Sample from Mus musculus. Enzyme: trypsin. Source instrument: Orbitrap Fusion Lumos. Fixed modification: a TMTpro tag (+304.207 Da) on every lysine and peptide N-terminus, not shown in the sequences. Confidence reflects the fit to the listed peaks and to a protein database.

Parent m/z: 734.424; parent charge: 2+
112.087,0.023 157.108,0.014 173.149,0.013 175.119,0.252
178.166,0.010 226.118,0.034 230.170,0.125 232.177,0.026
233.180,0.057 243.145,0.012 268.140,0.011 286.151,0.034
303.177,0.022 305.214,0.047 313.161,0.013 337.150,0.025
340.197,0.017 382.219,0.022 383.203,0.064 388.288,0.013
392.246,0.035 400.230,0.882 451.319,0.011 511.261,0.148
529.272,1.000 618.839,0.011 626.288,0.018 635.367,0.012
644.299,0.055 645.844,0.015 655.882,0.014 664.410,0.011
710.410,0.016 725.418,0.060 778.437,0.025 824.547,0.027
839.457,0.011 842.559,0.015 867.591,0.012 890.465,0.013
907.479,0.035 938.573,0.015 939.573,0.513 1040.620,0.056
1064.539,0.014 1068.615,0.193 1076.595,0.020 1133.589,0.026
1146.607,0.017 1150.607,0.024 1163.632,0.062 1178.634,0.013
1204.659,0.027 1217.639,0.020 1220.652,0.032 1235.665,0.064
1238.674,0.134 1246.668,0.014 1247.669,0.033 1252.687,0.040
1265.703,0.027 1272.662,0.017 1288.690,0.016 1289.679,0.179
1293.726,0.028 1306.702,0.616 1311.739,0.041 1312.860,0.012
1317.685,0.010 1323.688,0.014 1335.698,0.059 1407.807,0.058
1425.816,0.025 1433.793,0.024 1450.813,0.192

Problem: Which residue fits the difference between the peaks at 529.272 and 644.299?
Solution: A gap of 115.027 fits aspartate (D), residue mass 115.027.

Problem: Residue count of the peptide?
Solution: Number of residues: 7.

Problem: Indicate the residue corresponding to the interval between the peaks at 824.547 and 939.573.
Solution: With a residue mass of 115.027, aspartate (D) matches the gap of 115.026.

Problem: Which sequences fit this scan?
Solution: SKDEPQR [0.99]

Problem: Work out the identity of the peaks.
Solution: 529.272 y4, 400.230 y3, 939.573 b3, 175.119 y1, 1068.615 b4, 511.261 y4-H2O, 383.203 y3-NH3, 725.418 parent-H2O++, 1040.620 a4, 644.299 y5, 305.214 tag ion, 392.246 b1, 226.118 internal PQ, 286.151 y2-NH3, 1293.726 b6, 824.547 b2, 112.087 imm R-NH3, 303.177 y2, 382.219 y3-H2O, 1076.595 y6, 626.288 y5-H2O, 157.108 y1-H2O

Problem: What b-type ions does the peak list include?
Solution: b1, b2, b3, b4 and b6.

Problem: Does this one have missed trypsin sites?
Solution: Yes, 1; the enzyme did not cut after K2.